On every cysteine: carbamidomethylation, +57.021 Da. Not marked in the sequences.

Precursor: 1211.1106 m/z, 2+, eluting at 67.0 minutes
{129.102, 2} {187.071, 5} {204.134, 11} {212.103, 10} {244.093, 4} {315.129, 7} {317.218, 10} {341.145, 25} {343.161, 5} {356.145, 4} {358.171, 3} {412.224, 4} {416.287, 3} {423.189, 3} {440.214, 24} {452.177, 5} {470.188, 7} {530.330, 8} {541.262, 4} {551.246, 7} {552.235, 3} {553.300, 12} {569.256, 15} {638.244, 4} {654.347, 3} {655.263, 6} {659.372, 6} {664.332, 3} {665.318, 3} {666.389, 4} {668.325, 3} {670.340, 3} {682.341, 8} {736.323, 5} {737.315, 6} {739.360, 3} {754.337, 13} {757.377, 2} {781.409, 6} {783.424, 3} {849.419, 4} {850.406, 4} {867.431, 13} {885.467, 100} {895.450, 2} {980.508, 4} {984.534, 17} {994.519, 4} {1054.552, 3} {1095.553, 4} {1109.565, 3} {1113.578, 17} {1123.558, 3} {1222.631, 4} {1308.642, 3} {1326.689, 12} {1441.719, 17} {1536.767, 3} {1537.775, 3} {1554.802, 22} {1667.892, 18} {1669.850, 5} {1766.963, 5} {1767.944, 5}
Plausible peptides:
1. GEQPNEVILDNVEVPEENVLGK (99%)
Monoisotopic mass: 2420.2071 Da | Precursor error: -0.2 ppm | Cleavages seen: 15 of 21 | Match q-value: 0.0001
Assignments:
  204.134 y2+ +GK
  317.218 y3+ +L
  416.287 y4+ +V
  530.330 y5+ +N
  659.372 y6+ +E
  885.467 y8+ +PE
  984.534 y9+ +V
  1113.578 y10+ +E
  1326.689 y12+ +NV
  1441.719 y13+ +D
  1554.802 y14+ +L
  1667.892 y15+ +I
  1766.963 y16+ +V
  187.071 b2+ +GE
  315.129 b3+ +Q
  655.263 b6+ +PNE
  754.337 b7+ +V
  980.508 b9+ +IL
  1308.642 b12+ +DNV
  1536.767 b14+ +EV
  129.102 y1-H2O+
  1537.775 y14-NH3+
  1109.565 y20-NH3++
  638.244 b6-NH3+
  736.323 b7-H2O+
  737.315 b7-NH3+
  212.103 internal PN
  244.093 internal NE
  341.145 internal PNE
  343.161 internal NEV
  356.145 internal PEE
  440.214 internal PNEV
  470.188 internal PEEN
  553.300 internal PNEVI
  569.256 internal PEENV
  682.341 internal PEENVL

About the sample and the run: Proteolytic enzyme: trypsin. MS/MS on Orbitrap Exploris 480, fragmentation by HCD.